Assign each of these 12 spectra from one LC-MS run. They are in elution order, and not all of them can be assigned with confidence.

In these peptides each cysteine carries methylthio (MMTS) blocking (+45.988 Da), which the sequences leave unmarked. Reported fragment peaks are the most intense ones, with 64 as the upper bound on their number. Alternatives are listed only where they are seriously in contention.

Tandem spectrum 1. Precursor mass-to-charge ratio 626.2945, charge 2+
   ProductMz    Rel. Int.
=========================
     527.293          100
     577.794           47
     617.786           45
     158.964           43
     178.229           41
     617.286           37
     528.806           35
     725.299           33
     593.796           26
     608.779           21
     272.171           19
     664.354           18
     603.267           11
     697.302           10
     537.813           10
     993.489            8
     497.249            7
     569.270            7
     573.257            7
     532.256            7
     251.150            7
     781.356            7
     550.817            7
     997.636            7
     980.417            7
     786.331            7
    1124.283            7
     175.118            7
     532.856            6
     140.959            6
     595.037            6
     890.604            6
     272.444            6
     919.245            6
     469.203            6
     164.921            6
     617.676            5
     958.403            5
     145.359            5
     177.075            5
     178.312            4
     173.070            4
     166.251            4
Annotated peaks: 175.118 is y1 +R, 272.171 is y2 +P, 527.293 is y5 +PSA, 664.354 is y6 +H, 993.489 is y10, 497.249 is y10^2+, 569.270 is y12^2+ +GS, 725.299 is b9, 980.417 is b12 +PSA, 532.256 is y11-17^2+, 697.302 is a9, 617.286 is precursor-18^2+, 617.786 is precursor-17^2+
Top hit: GGGSGGTNHPSAPR (prob. 90%)
Calculated mass: 1250.5752 Da
Share of listed intensity explained: 46%
Observed mass: 1250.574 Da

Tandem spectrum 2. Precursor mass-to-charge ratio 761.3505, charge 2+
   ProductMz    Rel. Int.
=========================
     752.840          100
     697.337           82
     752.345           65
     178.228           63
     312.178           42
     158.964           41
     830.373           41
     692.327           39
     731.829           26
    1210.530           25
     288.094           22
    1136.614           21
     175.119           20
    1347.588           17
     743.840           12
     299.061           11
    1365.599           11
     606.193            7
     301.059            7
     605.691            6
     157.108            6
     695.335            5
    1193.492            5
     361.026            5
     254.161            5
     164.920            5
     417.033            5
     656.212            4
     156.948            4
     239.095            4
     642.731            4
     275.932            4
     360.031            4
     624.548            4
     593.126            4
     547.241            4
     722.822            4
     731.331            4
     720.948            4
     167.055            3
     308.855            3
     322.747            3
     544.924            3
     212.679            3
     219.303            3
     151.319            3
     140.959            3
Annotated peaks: 175.119 is y1 +R, 312.178 is y2 +H, 830.373 is y8, 1365.599 is y12, 254.161 is b2 +RP, 692.327 is b5 +WHD, 1210.530 is b11, 1347.588 is b12 +H, 157.108 is y1-18, 731.331 is b6-18, 1193.492 is b11-17, 752.345 is precursor-18^2+, 752.840 is precursor-17^2+
Top hit: RPWHDGSGTSEHR (prob. 90%)
Calculated mass: 1520.6869 Da
Share of listed intensity explained: 50%
Observed mass: 1520.686 Da

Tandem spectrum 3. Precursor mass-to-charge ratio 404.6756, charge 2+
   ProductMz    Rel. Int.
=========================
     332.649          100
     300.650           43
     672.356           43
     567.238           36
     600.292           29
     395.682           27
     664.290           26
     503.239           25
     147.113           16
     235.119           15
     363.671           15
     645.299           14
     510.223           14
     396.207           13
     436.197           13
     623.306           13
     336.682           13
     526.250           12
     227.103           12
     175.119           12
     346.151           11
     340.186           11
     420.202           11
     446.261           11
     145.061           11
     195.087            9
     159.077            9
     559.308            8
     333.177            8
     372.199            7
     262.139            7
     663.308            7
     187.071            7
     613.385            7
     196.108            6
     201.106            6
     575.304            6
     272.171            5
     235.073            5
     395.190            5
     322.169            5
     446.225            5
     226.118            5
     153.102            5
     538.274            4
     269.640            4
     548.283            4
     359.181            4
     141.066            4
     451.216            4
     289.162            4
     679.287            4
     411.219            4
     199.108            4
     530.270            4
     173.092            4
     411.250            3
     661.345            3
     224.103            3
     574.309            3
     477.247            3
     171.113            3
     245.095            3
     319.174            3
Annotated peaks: 175.119 is y1 +R, 289.162 is y2 +N, 436.197 is y3 +M[+15.9949], 567.238 is y4 +M, 664.290 is y5 +P, 332.649 is y5^2+, 145.061 is b2 +GS, 372.199 is y3-64, 503.239 is y4-64, 600.292 is y5-64, 300.650 is y5-64^2+, 224.103 is b3-18
Top hit: GSPMM[+15.9949]NR (prob. 65%); else GSPM[+15.9949]MNR (prob. 30%)
Observed mass: 807.337 Da

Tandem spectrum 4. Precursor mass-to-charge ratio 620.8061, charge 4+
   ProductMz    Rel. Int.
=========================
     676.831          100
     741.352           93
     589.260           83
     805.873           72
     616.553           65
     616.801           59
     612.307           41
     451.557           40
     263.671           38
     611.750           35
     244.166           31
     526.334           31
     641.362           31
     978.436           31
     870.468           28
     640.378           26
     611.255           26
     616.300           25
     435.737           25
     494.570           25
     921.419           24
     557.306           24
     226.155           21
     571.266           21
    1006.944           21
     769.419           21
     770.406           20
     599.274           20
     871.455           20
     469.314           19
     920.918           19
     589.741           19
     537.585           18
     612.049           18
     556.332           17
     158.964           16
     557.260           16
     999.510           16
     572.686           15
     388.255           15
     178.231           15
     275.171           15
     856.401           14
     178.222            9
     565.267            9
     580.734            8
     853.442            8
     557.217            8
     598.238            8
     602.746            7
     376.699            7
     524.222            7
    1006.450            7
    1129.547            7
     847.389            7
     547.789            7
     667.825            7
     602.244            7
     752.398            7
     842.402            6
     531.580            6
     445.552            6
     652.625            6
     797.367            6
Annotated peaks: 244.166 is y2 +PK, 469.314 is y4 +PK, 526.334 is y5 +G, 263.671 is y5^2+, 640.378 is y6 +N, 769.419 is y7 +E, 870.468 is y8 +T, 435.737 is y8^2+, 999.510 is y9 +E, 547.789 is b10^2+, 612.307 is b11^2+ +E, 676.831 is b12^2+ +E, 451.557 is b12^3+, 741.352 is b13^2+ +E, 494.570 is b13^3+, 805.873 is b14^2+ +E, 537.585 is b14^3+, 856.401 is b15^2+ +T, 571.266 is b15^3+, 920.918 is b16^2+ +E, 1006.450 is b18^2+ +NG, 226.155 is y2-18, 752.398 is y7-17, 376.699 is y7-17^2+, 853.442 is y8-17, 978.436 is y18-18^2+, 667.825 is b12-18^2+, 797.367 is b14-17^2+, 847.389 is b15-18^2+, 616.300 is precursor-18^4+, 616.553 is precursor-17^4+, 616.801 is precursor-17^4+ isotope, 921.419 is b16^2+ isotope
Top hit: RRPPKGEEGSEEEETENGPKPK (prob. 90%)
Calculated mass: 2479.1939 Da
Share of listed intensity explained: 65%
Observed mass: 2479.195 Da

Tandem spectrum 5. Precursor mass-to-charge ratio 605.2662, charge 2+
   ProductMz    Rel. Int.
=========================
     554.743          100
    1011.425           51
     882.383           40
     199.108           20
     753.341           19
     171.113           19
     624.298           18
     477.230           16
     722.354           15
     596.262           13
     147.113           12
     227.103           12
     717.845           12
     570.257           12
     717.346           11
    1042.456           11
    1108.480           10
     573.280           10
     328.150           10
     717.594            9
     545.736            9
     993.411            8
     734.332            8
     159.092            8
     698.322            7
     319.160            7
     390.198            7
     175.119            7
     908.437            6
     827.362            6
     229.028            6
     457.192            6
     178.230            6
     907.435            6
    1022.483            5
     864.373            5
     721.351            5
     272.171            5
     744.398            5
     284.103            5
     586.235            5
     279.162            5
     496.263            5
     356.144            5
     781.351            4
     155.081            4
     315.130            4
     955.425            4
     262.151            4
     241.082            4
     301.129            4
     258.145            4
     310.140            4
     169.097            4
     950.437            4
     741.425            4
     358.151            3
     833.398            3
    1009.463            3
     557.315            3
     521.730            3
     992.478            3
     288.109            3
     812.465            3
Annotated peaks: 147.113 is y1 +K, 319.160 is y3 +GD, 390.198 is y4 +A, 477.230 is y5 +S, 624.298 is y6 +F, 753.341 is y7 +E, 882.383 is y8 +E, 1011.425 is y9 +E, 1108.480 is y10 +P, 554.743 is y10^2+, 199.108 is b2 +TP, 328.150 is b3 +E, 457.192 is b4 +E, 586.235 is b5 +E, 864.373 is y8-18, 993.411 is y9-18, 545.736 is y10-18^2+, 310.140 is b3-18, 171.113 is a2, 596.262 is precursor-18^2+, 227.103 is internal-PE, 356.144 is internal-PEE
Top hit: TPEEEFSAGDK (prob. 99%)
Calculated mass: 1208.5197 Da
Share of listed intensity explained: 62%
Observed mass: 1208.518 Da

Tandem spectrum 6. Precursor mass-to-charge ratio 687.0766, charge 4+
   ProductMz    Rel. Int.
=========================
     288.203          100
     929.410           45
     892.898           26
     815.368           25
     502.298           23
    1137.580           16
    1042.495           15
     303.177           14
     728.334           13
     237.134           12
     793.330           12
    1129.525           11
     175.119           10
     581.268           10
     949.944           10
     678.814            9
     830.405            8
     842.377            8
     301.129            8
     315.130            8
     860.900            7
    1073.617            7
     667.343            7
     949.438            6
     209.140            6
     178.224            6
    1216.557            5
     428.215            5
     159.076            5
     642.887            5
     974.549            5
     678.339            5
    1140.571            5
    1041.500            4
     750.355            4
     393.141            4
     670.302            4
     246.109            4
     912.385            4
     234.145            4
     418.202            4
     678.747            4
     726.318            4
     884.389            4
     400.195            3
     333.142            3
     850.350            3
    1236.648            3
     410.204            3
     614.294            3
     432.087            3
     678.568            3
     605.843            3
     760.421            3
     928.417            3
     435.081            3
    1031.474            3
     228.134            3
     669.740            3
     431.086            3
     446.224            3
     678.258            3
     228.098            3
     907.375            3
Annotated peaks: 175.119 is y1 +R, 303.177 is y2 +Q, 750.355 is y7, 842.377 is y15^2+, 892.898 is y16^2+ +T, 949.438 is y17^2+ +I, 726.318 is y13-17^2+, 860.900 is y16-64^2+, 884.389 is y16-17^2+, 667.343 is b6-18, 830.405 is b7-18, 949.944 is y17^2+ isotope
Top hit: QTIINDYITSQQMHHNAASAM[+15.9949]AQR (prob. 85%)
Calculated mass: 2744.2759 Da
Share of listed intensity explained: 19%
Observed mass: 2744.277 Da
Apparently also in the isolation window: TGSSLNSFYDQR (2+), giving 159.076 is b2, 246.109 is b3, 333.142 is b4, 418.202 is y3, 446.224 is b5, 581.268 is y4, 728.334 is y5, 815.368 is y6, 929.410 is y7, 1042.495 is y8, 1129.525 is y9, 1216.557 is y10

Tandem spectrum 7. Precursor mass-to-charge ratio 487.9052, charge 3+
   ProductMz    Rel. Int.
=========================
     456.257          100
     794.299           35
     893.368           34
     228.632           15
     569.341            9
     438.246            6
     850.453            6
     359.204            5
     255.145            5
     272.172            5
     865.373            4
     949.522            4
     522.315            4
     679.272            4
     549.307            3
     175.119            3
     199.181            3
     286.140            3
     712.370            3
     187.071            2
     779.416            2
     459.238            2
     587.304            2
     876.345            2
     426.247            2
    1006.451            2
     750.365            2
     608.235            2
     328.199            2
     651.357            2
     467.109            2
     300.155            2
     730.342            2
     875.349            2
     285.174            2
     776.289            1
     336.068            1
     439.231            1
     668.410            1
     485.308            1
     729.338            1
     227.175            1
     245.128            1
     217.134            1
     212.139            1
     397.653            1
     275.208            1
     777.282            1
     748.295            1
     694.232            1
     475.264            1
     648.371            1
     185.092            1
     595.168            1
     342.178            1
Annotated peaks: 175.119 is y1 +R, 272.172 is y2 +P, 359.204 is y3 +S, 456.257 is y4 +P, 228.632 is y4^2+, 569.341 is y5 +L, 285.174 is y5^2+, 668.410 is y6 +V, 328.199 is b3 +KAQ, 459.238 is b4 +M, 608.235 is b5 +C, 679.272 is b6 +A, 794.299 is b7 +D, 397.653 is b7^2+, 893.368 is b8 +V, 1006.451 is b9 +L, 255.145 is y2-17, 342.178 is y3-17, 438.246 is y4-18, 439.231 is y4-17, 776.289 is b7-18, 875.349 is b8-18, 876.345 is b8-17, 865.373 is a8, 185.092 is internal-PS, 187.071 is internal-AD, 286.140 is internal-ADV, 336.068 is internal-CAD, 467.109 is internal-MCAD
Top hit: KAQMCADVLPSPR (prob. 99%)
Calculated mass: 1460.6938 Da
Share of listed intensity explained: 83%
Observed mass: 1460.694 Da
Apparently also in the isolation window: ILDAVVAQEPLHR (3+), giving 227.175 is b2, 522.315 is y4, 651.357 is y5, 779.416 is y6, 850.453 is y7, 949.522 is y8

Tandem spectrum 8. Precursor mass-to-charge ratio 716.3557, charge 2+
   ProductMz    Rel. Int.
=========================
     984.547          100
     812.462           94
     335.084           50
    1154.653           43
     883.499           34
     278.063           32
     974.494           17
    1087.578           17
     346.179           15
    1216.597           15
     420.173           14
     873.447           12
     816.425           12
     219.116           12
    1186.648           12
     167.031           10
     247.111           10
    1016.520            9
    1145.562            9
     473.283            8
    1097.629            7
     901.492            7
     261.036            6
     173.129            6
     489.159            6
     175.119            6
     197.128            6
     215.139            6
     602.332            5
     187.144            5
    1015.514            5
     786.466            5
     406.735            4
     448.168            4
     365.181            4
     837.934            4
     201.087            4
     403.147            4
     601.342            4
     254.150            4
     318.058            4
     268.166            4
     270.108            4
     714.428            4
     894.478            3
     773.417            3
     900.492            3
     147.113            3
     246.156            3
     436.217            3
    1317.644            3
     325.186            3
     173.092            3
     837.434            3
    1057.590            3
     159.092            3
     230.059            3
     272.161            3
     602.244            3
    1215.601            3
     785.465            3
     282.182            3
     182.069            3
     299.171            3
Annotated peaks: 175.119 is y1 +R, 473.283 is y4 +AQV, 812.462 is y7 +PIE, 406.735 is y7^2+, 883.499 is y8 +A, 984.547 is y9 +T, 1097.629 is y10 +I, 1154.653 is y11 +G, 278.063 is b2 +CQ, 335.084 is b3 +G, 448.168 is b4 +I, 261.036 is b2-17, 318.058 is b3-17, 602.244 is b6-18, 420.173 is a4, 173.092 is internal-TA, 201.087 is internal-EA, 254.150 is internal-GIT-18, 272.161 is internal-GIT, 282.182 is internal-API, 299.171 is internal-QGI
Top hit: CQGITAPIEAQVR (prob. 99%)
Calculated mass: 1430.7010 Da
Share of listed intensity explained: 61%
Observed mass: 1430.697 Da
Apparently also in the isolation window: LTAEDDALNQIAR (2+), giving 215.139 is b2, 246.156 is y2, 601.342 is y5, 714.428 is y6, 785.465 is y7, 900.492 is y8, 1015.514 is y9, 1215.601 is y11

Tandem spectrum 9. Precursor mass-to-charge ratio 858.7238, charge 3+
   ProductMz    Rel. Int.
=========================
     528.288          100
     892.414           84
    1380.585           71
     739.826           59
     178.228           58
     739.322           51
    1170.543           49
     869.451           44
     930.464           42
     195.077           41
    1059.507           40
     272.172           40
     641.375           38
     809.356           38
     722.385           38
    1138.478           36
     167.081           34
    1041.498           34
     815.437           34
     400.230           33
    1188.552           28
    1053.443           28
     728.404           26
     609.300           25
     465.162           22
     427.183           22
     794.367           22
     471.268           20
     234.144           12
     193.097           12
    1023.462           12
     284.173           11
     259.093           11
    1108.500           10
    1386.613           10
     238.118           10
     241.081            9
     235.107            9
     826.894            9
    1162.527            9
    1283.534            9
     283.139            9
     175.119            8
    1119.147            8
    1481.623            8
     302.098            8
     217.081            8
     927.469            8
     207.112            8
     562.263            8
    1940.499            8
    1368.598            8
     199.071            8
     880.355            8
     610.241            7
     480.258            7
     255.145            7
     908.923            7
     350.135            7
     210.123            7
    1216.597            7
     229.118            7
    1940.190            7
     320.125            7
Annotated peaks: 175.119 is y1 +R, 272.172 is y2 +P, 400.230 is y4 +GA, 471.268 is y5 +A, 528.288 is y6 +G, 641.375 is y7 +L, 728.404 is y8 +S, 815.437 is y9 +S, 930.464 is y10 +D, 1059.507 is y11 +E, 1188.552 is y12 +E, 480.258 is b5, 609.300 is b6 +E, 722.385 is b7 +L, 869.451 is b8 +F, 1041.498 is b10 +GD, 1170.543 is b11 +E, 1386.613 is b13 +SE, 255.145 is y2-17, 1368.598 is b13-18, 199.071 is internal-ES-18, 217.081 is internal-ES, 241.081 is internal-EE-18, 259.093 is internal-EE, 302.098 is internal-GDE, 320.125 is internal-FGD
Top hit: ALSHAELFGDESEEEDSSLGAGAPR (prob. 99%)
Calculated mass: 2573.1518 Da
Share of listed intensity explained: 47%
Observed mass: 2573.150 Da

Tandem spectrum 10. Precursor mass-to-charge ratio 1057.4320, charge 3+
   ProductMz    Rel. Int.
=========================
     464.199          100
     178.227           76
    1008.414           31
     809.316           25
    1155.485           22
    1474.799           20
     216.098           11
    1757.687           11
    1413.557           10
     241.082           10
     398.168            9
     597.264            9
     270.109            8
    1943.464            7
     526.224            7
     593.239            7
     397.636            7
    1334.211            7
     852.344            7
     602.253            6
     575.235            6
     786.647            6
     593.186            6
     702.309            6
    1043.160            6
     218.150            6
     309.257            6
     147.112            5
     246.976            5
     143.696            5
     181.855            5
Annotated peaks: 147.112 is y1 +K, 218.150 is y2 +A, 464.199 is y4 +PC, 593.239 is y5 +E, 809.316 is y7 +SE, 1008.414 is y9 +AQ, 1155.485 is y10 +F, 1413.557 is y12 +EE, 1757.687 is y15 +SQE, 702.309 is b7, 575.235 is y5-18, 270.109 is b3-18, 398.168 is b4-18, 526.224 is b5-18, 597.264 is b6-18, 216.098 is internal-SQ
Top hit: EGTQQASEGYFSQSQEEEFAQSEEPCAK (prob. 90%)
Calculated mass: 3169.2765 Da
Share of listed intensity explained: 60%
Observed mass: 3169.274 Da

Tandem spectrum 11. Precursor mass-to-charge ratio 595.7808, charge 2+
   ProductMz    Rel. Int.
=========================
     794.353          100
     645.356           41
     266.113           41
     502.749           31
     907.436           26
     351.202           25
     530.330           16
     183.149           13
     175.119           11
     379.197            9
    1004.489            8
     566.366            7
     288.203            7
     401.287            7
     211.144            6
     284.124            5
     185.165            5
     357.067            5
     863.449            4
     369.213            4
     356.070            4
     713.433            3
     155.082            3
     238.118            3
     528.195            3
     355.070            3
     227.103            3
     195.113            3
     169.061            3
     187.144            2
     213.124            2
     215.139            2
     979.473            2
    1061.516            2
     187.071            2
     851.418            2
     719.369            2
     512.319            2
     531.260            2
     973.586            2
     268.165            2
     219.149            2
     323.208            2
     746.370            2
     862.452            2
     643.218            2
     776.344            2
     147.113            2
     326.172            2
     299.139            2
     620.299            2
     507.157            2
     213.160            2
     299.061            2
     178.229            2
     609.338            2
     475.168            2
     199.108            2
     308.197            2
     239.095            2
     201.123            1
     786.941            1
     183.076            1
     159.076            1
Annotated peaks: 175.119 is y1 +R, 288.203 is y2 +I, 401.287 is y3 +L, 530.330 is y4 +E, 645.356 is y5 +D, 794.353 is y6 +C, 907.436 is y7 +L, 1004.489 is y8 +P, 502.749 is y8^2+, 1061.516 is y9 +G, 531.260 is y9^2+, 187.071 is b2 +EG, 284.124 is b3 +P, 512.319 is y4-18, 776.344 is y6-18, 169.061 is b2-18, 266.113 is b3-18, 379.197 is b4-18, 528.195 is b5-18, 643.218 is b6-18, 159.076 is a2, 155.082 is internal-GP, 183.149 is internal-PL-28, 211.144 is internal-PL, 268.165 is internal-GPL, 475.168 is internal-PLCD, 507.157 is internal-LCDE
Top hit: EGPLCDELIR (prob. 99%)
Calculated mass: 1189.5471 Da
Share of listed intensity explained: 76%
Observed mass: 1189.547 Da

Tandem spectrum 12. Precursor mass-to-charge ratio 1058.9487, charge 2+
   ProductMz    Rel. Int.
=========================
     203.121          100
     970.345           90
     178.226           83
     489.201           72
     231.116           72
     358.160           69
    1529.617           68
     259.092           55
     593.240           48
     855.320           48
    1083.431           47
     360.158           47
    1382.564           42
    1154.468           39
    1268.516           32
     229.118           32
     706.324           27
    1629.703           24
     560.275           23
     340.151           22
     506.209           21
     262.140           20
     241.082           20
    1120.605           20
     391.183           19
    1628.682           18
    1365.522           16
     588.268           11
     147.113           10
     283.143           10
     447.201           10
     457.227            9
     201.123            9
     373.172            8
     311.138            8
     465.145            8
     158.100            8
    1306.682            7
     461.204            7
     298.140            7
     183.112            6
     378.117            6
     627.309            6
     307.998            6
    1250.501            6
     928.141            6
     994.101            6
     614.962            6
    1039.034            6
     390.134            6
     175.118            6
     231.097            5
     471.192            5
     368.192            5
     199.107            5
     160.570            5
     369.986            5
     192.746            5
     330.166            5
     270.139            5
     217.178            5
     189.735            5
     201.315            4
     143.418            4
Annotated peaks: 147.113 is y1 +K, 262.140 is y2 +D, 391.183 is y3 +E, 506.209 is y4 +D, 593.240 is y5 +S, 706.324 is y6 +L, 855.320 is y7 +C, 970.345 is y8 +D, 1083.431 is y9 +I, 1154.468 is y10 +A, 1268.516 is y11 +N, 1382.564 is y12 +N, 1529.617 is y13 +F, 1628.682 is y14 +V, 231.116 is b2 +MV, 360.158 is b3 +E, 489.201 is b4 +E, 588.268 is b5 +V, 373.172 is y3-18, 1250.501 is y11-18, 1365.522 is y12-17, 471.192 is b4-18, 203.121 is a2, 461.204 is a4, 560.275 is a5, 183.112 is internal-LS-18, 201.123 is internal-LS, 229.118 is internal-VE, 231.097 is internal-EE-28, 241.082 is internal-EE-18, 259.092 is internal-EE, 340.151 is internal-VEE-18, 358.160 is internal-VEE, 378.117 is internal-IDC, 447.201 is internal-FNNA, 457.227 is internal-VEEV, 465.145 is internal-DCLS
Top hit: MVEEVFNNAIDCLSDEDK (prob. 99%)
Calculated mass: 2115.8799 Da
Share of listed intensity explained: 81%
Observed mass: 2115.883 Da

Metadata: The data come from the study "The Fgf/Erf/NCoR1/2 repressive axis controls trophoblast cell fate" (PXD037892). Organism: Mus musculus. The study asks how Fgf/Erk signalling inhibition in mouse trophoblast stem cells turns the repressor Erf into a partner of the NCoR1/2 co-repressor complex to drive differentiation. Flag-tagged Erf or Tbl1x was pulled down from nuclear extracts of PD0325901-treated cells and interactors were identified by mass spectrometry. These two runs are Tbl1x-3xFlag pull-downs after PD treatment. The sample: strain: TSGFP trophoblast stem cell line; material: trophoblast stem cells; genotype: Tbl1x-3xFlag overexpression; treatment: PD0325901; dose: 3 µM; extract: anti-FLAG co-immunoprecipitation of nuclear extract, on-bead digest; method: Orbitrap Fusion Lumos. Cleavage enzyme: trypsin. Note that fragmentation was by HCD.